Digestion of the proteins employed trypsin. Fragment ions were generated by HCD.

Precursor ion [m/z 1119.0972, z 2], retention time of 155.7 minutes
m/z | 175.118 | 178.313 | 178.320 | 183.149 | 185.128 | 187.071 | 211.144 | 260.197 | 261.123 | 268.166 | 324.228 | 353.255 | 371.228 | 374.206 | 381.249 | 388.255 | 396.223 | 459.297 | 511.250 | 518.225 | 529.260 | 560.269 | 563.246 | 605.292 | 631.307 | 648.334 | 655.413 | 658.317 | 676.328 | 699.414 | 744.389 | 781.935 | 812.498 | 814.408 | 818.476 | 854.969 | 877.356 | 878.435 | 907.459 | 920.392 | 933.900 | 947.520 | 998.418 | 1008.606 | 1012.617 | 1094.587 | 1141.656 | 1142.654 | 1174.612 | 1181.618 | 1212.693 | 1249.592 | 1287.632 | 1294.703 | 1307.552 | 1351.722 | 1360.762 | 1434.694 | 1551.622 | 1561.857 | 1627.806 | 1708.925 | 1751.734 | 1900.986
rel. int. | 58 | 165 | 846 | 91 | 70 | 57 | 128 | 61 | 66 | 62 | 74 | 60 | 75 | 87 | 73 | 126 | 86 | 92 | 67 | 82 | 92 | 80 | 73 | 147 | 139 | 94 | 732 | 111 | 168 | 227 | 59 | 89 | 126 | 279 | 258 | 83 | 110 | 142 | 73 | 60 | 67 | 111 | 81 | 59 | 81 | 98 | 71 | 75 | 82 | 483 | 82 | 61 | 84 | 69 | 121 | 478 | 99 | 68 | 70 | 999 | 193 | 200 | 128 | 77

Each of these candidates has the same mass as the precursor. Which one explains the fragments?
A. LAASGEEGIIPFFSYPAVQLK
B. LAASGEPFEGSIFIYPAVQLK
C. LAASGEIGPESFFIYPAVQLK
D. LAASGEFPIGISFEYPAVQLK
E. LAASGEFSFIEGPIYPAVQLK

D, that is, LAASGEFPIGISFEYPAVQLK. Count the b and y ions that match: 9 for A, 8 for B, 8 for C, 15 for D and 10 for E.

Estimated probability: 0.99
Labelled peaks: 183.15 = int PI-CO, 185.13 = b2, 187.07 = int GE, 211.14 = int PI, 260.20 = y2, 268.17 = int PIG, 371.23 = y3-NH3, 381.25 = int PIGI, 388.26 = y3, 396.22 = int PAVQ, 511.25 = b6-H2O, 529.26 = b6, 648.33 = a7, 655.41 = y6, 658.32 = b7-H2O, 676.33 = b7, 818.48 = y7, 854.97 = y15²⁺, 947.52 = y8, 1094.59 = y9, 1181.62 = y10, 1294.70 = y11, 1351.72 = y12, 1561.86 = y14, 1708.93 = y15
Likely interfering peptide: YPIISIEDGLDESDWDGWK, charge 2, m/z 1119.52; its peaks: 261.12 = b2, 374.21 = b3, 1307.55 = y11, 1551.62 = y13, 1751.73 = y15